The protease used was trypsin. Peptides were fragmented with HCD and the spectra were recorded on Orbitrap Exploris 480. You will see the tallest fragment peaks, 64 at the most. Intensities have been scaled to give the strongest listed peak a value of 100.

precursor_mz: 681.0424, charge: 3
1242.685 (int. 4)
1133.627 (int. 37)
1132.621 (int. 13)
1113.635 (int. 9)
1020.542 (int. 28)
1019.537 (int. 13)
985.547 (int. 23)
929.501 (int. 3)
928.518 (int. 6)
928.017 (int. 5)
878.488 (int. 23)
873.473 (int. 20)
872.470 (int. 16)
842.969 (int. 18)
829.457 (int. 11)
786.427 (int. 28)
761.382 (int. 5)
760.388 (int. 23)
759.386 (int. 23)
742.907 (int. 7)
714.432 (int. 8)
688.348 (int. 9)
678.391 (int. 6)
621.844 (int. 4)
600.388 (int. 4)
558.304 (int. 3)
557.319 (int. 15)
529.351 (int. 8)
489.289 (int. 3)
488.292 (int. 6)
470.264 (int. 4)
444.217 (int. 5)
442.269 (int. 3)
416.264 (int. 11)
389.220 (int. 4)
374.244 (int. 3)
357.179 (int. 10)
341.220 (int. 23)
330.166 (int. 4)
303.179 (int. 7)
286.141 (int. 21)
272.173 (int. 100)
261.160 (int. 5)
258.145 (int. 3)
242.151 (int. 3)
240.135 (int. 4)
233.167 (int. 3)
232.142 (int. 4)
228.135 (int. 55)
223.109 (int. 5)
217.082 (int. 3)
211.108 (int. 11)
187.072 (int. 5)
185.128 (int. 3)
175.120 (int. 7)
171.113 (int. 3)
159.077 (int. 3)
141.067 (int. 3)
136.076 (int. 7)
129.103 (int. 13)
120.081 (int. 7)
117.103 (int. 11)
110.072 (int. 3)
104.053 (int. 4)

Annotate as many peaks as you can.
y1 175.120
y2 232.142
y3 303.179
y4 416.264
y5 529.351
y6 600.388
y7 714.432
y8 829.457
y9 928.518
y10 985.547
y11 1113.635
y12 1242.685
y12++ 621.844
y13++ 678.391
y14++ 742.907
y15++ 786.427
y16++ 842.969
y17++ 878.488
y18++ 928.017
b2 187.072
b3 286.141
b4 357.179
b5 470.264
a2 159.077
a3 258.145
a5 442.269
int(LAG) 242.151
int(LSE) 330.166

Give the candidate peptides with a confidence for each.
ADVALSELEKGVDNALLAGR
Confidence: 99%
Likely co-fragmented peptide: VQLFIAMLGDPR [z=2] - b2 228.135, y2 272.173, b3 341.220, b4 488.292, y6 688.348, y7 759.386, y8 872.470, y9 1019.537, y10 1132.621